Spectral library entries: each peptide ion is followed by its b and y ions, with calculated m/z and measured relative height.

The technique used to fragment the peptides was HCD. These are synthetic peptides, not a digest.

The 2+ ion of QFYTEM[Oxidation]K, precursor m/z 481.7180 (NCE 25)
524.2385 ... 100 [y4]
687.3018 ... 82 [y5]
344.1545 ... 47 [y5++]
294.1482 ... 33 [y2]
423.1908 ... 32 [y3]
276.1343 ... 15 [b2]
834.3702 ... 12 [y6]
147.1128 ... 9 [y1]
669.2878 ... 8 [b5]
417.6888 ... 3 [y6++]
439.1976 ... 3 [b3]
262.6229 ... 2 [y4++]
816.3232 ... 1 [b6]

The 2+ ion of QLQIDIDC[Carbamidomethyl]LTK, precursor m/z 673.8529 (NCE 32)
864.4131 ... 100 [y7]
977.4972 ... 63 [y8]
636.3021 ... 49 [y5]
521.2752 ... 45 [y4]
242.1499 ... 44 [b2]
749.3862 ... 40 [y6]
1105.5558 ... 35 [y9]
248.1605 ... 30 [y2]
370.2085 ... 27 [b3]
147.1128 ... 15 [y1]
361.2445 ... 13 [y3]
1218.6399 ... 4 [y10]
483.2926 ... 1 [b4]
598.3195 ... 1 [b5]

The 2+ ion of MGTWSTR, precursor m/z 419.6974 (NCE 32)
707.3471 ... 100 [y6]
363.1987 ... 56 [y3]
549.2780 ... 51 [y4]
650.3256 ... 30 [y5]
189.0692 ... 21 [b2]
175.1190 ... 13 [y1]
290.1169 ... 8 [b3]
276.1666 ... 7 [y2]
275.1426 ... 2 [y4++]
325.6665 ... 1 [y5++]

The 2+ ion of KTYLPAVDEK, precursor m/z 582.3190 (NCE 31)
658.3406 ... 100 [y6]
1035.5356 ... 57 [y9]
934.4880 ... 49 [y8]
147.1128 ... 43 [y1]
276.1554 ... 31 [y2]
888.4825 ... 25 [b8]
771.4247 ... 23 [y7]
1017.5251 ... 17 [b9]
391.1823 ... 15 [y3]
506.2973 ... 15 [b4]
230.1499 ... 14 [b2]
490.2508 ... 8 [y4]
561.2878 ... 6 [y5]
393.2133 ... 5 [b3]
674.3872 ... 5 [b6]
773.4556 ... 5 [b7]

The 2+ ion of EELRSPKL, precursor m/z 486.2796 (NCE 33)
615.3097 ... 100 [b5]
528.2776 ... 15 [b4]
357.2496 ... 11 [y3]
260.1969 ... 6 [y2]
840.4574 ... 6 [b7]
132.1019 ... 4 [y1]
420.7323 ... 3 [b7++]
308.1585 ... 2 [b5++]
356.6848 ... 1 [b6++]
444.2816 ... 1 [y4]

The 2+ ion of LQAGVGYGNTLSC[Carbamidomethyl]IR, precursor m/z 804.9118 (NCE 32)
1140.5466 ... 100 [y10]
1367.6736 ... 64 [y13]
242.1499 ... 49 [b2]
920.4619 ... 49 [y8]
1296.6365 ... 35 [y12]
1083.5251 ... 22 [y9]
1239.6150 ... 14 [y11]
535.2657 ... 12 [y4]
175.1190 ... 11 [y1]
863.4404 ... 10 [y7]
313.1870 ... 9 [b3]
648.3497 ... 9 [y5]
749.3975 ... 8 [y6]
469.2769 ... 6 [b5]
288.2030 ... 4 [y2]
370.2085 ... 4 [b4]
448.2337 ... 4 [y3]

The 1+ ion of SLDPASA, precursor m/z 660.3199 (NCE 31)
345.1768 ... 100 [y4]
316.1503 ... 22 [b3]
460.2038 ... 15 [y5]
484.2402 ... 13 [b5]
571.2722 ... 11 [b6]
177.0870 ... 10 [y2]
201.1234 ... 10 [b2]
413.2031 ... 8 [b4]
248.1241 ... 7 [y3]

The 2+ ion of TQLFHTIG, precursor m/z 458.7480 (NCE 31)
230.1135 ... 100 [b2]
427.2299 ... 31 [y4]
687.3824 ... 27 [y6]
574.2984 ... 18 [y5]
189.1234 ... 15 [y2]
421.2320 ... 12 [b7++]
314.1661 ... 9 [b5++]
627.3250 ... 9 [b5]
728.3726 ... 9 [b6]

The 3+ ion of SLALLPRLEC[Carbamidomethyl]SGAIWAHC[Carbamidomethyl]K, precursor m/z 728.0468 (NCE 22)
991.5086 ... 100 [y17++]
842.9059 ... 91 [y14++]
899.4480 ... 60 [y15++]
955.9901 ... 54 [y16++]
201.1234 ... 50 [b2]
272.1605 ... 47 [b3]
385.2445 ... 28 [b4]
701.3188 ... 22 [y5]
814.4028 ... 16 [y6]
444.2024 ... 13 [y3]
498.3286 ... 12 [b5]
515.2395 ... 9 [y4]
942.4614 ... 9 [y8]
684.8688 ... 8 [b13++]
794.3796 ... 8 [y13++]
885.4399 ... 8 [y7]
1018.5139 ... 8 [b18++]
307.1435 ... 7 [y2]
1368.7303 ... 7 [b13]
147.1128 ... 6 [y1]

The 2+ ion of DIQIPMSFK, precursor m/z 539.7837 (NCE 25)
609.3065 ... 100 [y5]
357.1768 ... 62 [b3]
850.4492 ... 61 [y7]
722.3906 ... 49 [y6]
229.1183 ... 29 [b2]
425.7282 ... 14 [y7++]
470.2609 ... 12 [b4]
305.1569 ... 11 [y5++]
147.1128 ... 10 [y1]
381.2133 ... 4 [y3]
294.1812 ... 2 [y2]
512.2537 ... 1 [y4]

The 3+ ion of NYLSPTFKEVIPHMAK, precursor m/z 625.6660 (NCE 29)
799.4421 ... 100 [y14++]
742.9001 ... 81 [y13++]
699.3841 ... 62 [y12++]
583.3021 ... 57 [y5]
278.1135 ... 28 [b2]
391.1976 ... 16 [b3]
924.4971 ... 15 [y8]
696.3862 ... 14 [y6]
147.1128 ... 10 [y1]
349.1904 ... 9 [y3]
795.4545 ... 8 [y7]
880.9738 ... 8 [y15++]
1052.5922 ... 7 [y9]
486.2493 ... 5 [y4]
218.1499 ... 4 [y2]
292.1547 ... 3 [y5++]
526.7997 ... 3 [y9++]
600.3339 ... 3 [y10++]
1199.6605 ... 3 [y10]
478.2296 ... 2 [b4]
1080.5360 ... 2 [b9]

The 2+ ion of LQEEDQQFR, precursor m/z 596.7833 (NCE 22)
951.4166 ... 100 [y7]
242.1499 ... 88 [b2]
540.2413 ... 26 [y8++]
822.3741 ... 21 [y6]
371.1925 ... 15 [b3]
693.3315 ... 14 [y5]
322.1874 ... 10 [y2]
578.3045 ... 10 [y4]
175.1190 ... 7 [y1]
450.2459 ... 7 [y3]
500.2351 ... 5 [b4]
615.2620 ... 5 [b5]
476.2120 ... 2 [y7++]
871.3792 ... 2 [b7]
1018.4476 ... 2 [b8]
1079.4752 ... 2 [y8]
743.3206 ... 1 [b6]

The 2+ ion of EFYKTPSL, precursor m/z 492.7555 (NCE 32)
316.1867 ... 100 [y3]
132.1019 ... 76 [y1]
545.3293 ... 48 [y5]
417.2344 ... 43 [y4]
219.1339 ... 38 [y2]
708.3926 ... 34 [y6]
277.1183 ... 10 [b2]
669.3243 ... 9 [b5]
853.4091 ... 5 [b7]

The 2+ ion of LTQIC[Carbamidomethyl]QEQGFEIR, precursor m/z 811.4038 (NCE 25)
1166.5259 ... 100 [y9]
1279.6100 ... 46 [y10]
343.1976 ... 43 [b3]
621.3355 ... 35 [y5]
1006.4952 ... 35 [y8]
878.4366 ... 29 [y7]
749.3940 ... 26 [y6]
704.3379 ... 25 [y11++]
417.2456 ... 21 [y3]
456.2816 ... 18 [b4]
288.2030 ... 16 [y2]
754.8618 ... 13 [y12++]
175.1190 ... 11 [y1]
1407.6686 ... 10 [y11]
583.7666 ... 8 [y9++]
215.1390 ... 7 [b2]
564.3140 ... 7 [y4]
616.3123 ... 6 [b5]
873.4135 ... 6 [b7]
1001.4720 ... 6 [b8]
640.3086 ... 5 [y10++]
744.3709 ... 4 [b6]
1205.5619 ... 4 [b10]
1334.6045 ... 3 [b11]
1058.4935 ... 2 [b9]
1447.6886 ... 2 [b12]